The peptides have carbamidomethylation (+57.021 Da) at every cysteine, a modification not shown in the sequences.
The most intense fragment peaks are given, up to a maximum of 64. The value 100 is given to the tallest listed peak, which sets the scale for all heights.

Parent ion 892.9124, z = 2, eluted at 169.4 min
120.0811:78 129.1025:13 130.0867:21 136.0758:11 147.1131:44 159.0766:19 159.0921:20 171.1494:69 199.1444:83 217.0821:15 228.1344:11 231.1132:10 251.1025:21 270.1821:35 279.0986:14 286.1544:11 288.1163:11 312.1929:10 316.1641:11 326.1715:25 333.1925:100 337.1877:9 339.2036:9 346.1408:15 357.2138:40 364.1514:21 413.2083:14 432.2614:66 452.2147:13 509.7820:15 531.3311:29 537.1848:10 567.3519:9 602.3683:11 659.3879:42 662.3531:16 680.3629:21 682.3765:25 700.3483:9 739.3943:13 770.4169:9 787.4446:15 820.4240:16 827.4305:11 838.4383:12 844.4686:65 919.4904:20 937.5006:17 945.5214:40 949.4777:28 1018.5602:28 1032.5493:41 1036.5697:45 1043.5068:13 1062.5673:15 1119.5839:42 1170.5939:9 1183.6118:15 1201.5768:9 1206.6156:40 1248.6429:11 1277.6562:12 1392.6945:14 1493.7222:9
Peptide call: DYEEWICTINNISK [0.90]
Calculated mass: 1783.8087 Da; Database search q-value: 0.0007; Order not fixed by the main ion series: D1-Y2, C7-S13
Annotated peaks: y1-H2O = 129.10, y1-NH3 = 130.09, immonium Y = 136.08, y1 = 147.11, immonium W = 159.09, a2 = 251.10, b2 = 279.10, b4 = 537.18, y8 = 949.48, y9 = 1062.57, y10 = 1248.64

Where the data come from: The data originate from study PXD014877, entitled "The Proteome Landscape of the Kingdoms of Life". Sample details: organism: Gallus gallus; fraction: high-pH fraction 7. The peptides result from digestion with trypsin. Peptides were fragmented with HCD and the spectra were recorded on Q Exactive.